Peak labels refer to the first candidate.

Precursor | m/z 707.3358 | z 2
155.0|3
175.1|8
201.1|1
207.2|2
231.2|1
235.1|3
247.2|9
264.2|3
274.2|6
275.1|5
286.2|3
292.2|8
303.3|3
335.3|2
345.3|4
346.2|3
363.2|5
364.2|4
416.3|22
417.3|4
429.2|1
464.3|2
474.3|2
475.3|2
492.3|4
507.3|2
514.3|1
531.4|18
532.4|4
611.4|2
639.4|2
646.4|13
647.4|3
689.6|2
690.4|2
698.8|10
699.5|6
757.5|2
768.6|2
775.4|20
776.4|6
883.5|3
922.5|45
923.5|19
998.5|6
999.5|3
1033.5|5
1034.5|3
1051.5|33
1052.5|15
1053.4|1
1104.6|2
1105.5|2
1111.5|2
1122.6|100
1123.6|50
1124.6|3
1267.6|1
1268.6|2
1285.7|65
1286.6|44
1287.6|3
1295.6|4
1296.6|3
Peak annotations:
175.1 y_1
264.2 a_2
274.2 b_2-H2O
286.2 y_2-NH3
292.2 b_2
303.3 y_2
335.3 a_3
345.3 b_3-H2O
363.2 b_3
416.3 y_3
417.3 y_3 isotope
474.3 b_4-H2O
492.3 b_4
531.4 y_4
532.4 y_4 isotope
639.4 b_5
646.4 y_5
647.4 y_5 isotope
757.5 y_6-H2O
775.4 y_6
776.4 y_6 isotope
883.5 b_7
922.5 y_7
923.5 y_7 isotope
998.5 b_8
999.5 b_8 isotope
1033.5 y_8-H2O
1051.5 y_8
1052.5 y_8 isotope
1104.6 y_9-H2O
1105.5 y_9-NH3
1111.5 b_9
1122.6 y_9
1123.6 y_9 isotope
1268.6 y_10-NH3
1285.7 y_10
1286.6 y_10 isotope
Possible sequences:
1. KYAEFEDDIQR, 0.99
Modified residues: none
Elemental formula: C62H92N16O22
Calculated mass: 1412.6572 Da
Matched intensity: 87%
Bonds covered: 10 of 10
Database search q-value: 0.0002
Residues the ladder does not order: none

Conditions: Experimental condition: organism: enrichment culture (Acetobacterium wieringae and Comamonas sp.); material: cells; medium: H2/bicarbonate minimal medium; treatment: no isoprene; time: 10 days. Proteolytic enzyme: trypsin. Instrument used: Orbitrap Fusion Lumos. Fragmentation used: HCD. Fragment masses are of low resolution, good to about 0.5 m/z.